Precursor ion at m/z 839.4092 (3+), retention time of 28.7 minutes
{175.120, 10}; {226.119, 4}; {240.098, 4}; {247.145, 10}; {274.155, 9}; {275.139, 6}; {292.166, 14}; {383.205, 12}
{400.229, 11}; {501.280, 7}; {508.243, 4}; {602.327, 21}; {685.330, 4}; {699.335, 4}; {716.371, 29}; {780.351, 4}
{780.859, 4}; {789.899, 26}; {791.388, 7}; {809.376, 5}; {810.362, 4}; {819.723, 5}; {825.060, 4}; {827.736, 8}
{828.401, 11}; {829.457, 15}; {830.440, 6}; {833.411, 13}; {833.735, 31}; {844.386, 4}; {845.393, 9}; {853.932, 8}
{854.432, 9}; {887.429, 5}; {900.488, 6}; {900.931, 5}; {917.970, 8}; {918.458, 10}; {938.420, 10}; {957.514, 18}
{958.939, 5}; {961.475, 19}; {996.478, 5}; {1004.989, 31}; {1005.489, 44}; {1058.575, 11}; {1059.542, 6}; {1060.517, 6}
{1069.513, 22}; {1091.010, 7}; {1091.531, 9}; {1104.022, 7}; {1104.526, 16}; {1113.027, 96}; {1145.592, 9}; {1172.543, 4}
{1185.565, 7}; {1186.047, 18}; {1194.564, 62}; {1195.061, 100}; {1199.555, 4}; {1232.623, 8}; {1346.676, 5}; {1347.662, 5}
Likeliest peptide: none found
Measured neutral mass: 2515.206 Da

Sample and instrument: Origin (species): Dictyostelium discoideum. Cleaved with trypsin. Spectra were recorded on Q Exactive using HCD fragmentation.